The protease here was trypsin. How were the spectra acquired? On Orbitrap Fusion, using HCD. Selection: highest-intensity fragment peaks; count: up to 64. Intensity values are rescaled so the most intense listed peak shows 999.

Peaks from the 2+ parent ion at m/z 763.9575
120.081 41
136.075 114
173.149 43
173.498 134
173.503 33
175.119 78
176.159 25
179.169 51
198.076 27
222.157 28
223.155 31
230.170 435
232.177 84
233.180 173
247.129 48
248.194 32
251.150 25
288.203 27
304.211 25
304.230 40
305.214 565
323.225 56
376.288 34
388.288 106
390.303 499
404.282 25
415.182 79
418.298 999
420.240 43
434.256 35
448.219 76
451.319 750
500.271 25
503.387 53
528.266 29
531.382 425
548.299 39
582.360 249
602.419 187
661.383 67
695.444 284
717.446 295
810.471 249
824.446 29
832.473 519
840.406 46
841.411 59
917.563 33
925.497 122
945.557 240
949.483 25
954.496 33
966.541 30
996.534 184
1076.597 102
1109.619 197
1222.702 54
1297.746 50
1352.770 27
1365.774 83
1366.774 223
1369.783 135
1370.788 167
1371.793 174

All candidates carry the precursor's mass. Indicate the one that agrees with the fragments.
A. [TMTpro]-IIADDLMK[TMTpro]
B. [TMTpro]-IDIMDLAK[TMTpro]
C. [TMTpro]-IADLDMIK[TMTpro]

Answer: A
Per candidate, the matched b and y ions number 14 for A, 4 for B and 8 for C.

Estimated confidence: 99%
What each peak is:
418.298 → b(1)
451.319 → y(1)
305.214 → whole tag
832.473 → b(5)
390.303 → a(1)
531.382 → b(2)
717.446 → b(4)
695.444 → y(3)
582.360 → y(2)
810.471 → y(4)
945.557 → b(6)
1109.619 → y(7)
602.419 → b(3)
996.534 → y(6)
925.497 → y(5)
1076.597 → b(7)
415.182 → int. IADD
503.387 → a(2)
917.563 → a(6)